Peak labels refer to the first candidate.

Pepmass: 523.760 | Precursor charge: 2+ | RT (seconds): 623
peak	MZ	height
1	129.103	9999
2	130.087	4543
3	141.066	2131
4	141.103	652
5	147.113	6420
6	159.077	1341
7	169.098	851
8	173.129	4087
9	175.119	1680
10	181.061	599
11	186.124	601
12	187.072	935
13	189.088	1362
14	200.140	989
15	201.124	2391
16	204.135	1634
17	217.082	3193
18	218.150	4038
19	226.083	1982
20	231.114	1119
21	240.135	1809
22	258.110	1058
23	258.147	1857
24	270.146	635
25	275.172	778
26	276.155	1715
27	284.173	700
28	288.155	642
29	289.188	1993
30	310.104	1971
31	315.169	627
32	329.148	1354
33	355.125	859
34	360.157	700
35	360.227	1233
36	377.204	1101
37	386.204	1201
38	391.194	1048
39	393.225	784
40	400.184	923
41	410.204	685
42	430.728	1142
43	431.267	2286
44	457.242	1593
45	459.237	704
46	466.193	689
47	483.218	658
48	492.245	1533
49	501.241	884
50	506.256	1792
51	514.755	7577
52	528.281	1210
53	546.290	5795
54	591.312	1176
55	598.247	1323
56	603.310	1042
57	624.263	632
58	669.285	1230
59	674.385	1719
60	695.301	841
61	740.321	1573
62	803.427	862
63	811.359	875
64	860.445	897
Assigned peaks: {"y1-H2O": 129.103, "y1-NH3": 130.087, "y1": 147.113, "a1": 159.077, "b1": 187.072, "y2-H2O": 200.140, "y2-NH3": 201.124, "y2": 218.150, "b2-H2O": 226.083, "int(EK-H2O)": 240.135, "int(DAA)": 258.110, "int(EK)": 258.147, "y3": 289.188, "int(GEK)": 315.169, "int(DAAA)": 329.148, "b3-H2O": 355.125, "y4": 360.227, "int(KDAA)": 386.204, "y9++": 430.728, "b4-H2O": 483.218, "precursor-H2O++": 514.755, "y6-H2O": 528.281, "y6": 546.290, "b5-H2O": 598.247, "b6-H2O": 669.285, "y7": 674.385, "b7-H2O": 740.321, "y8": 803.427, "b8-H2O": 811.359, "y9": 860.445}
Top hit: (cam)-EGEKDAAAAK (70%)

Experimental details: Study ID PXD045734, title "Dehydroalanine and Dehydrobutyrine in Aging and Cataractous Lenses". organism=Homo sapiens. Lens regions homogenized and split into water-soluble, urea-soluble and urea-insoluble fractions; reduced, alkylated, trypsin-digested, STAGE-tip cleaned; nanoLC C18 90-min gradient, Q Exactive Plus, data-dependent HCD MS/MS. The sample: material: lens fiber cells; extract: urea-insoluble fraction. The protease used was trypsin. The method of fragmentation was HCD.